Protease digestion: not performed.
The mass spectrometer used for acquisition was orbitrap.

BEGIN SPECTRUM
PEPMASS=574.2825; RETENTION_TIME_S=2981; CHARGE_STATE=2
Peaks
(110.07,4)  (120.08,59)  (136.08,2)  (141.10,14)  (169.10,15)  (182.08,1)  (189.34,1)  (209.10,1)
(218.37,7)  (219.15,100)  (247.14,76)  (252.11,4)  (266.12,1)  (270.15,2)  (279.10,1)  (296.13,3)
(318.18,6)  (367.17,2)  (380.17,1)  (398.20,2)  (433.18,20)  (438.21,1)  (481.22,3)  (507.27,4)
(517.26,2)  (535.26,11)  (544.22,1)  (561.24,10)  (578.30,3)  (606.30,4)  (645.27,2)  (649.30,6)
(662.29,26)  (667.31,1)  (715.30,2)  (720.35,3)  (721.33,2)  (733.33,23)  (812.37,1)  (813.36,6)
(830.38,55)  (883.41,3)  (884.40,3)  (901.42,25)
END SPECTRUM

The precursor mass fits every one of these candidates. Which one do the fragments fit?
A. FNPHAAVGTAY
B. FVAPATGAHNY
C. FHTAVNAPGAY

Pick B, FVAPATGAHNY.

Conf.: very high
Fragment matches:
m/z 219.15: a2
m/z 247.14: b2
m/z 120.08: Imm-F
m/z 830.38: y8
m/z 662.29: y6
m/z 901.42: y9
m/z 733.33: y7
m/z 433.18: y3
m/z 169.10: int AP
m/z 141.10: int AP-CO
m/z 535.26: int PATGAH
m/z 561.24: y5
m/z 318.18: b3
m/z 813.36: y8-NH3
m/z 252.11: int HN
m/z 110.07: Imm-H
m/z 296.13: y2
m/z 884.40: y9-NH3
m/z 883.41: y9-H2O
m/z 398.20: int PATGA
m/z 136.08: Imm-Y
m/z 367.17: y7 2+
m/z 270.15: int PAT
m/z 645.27: y6-NH3
m/z 812.37: y8-H2O
m/z 544.22: y5-NH3
m/z 209.10: int AH
m/z 182.08: y1
m/z 266.12: int GAH
m/z 279.10: y2-NH3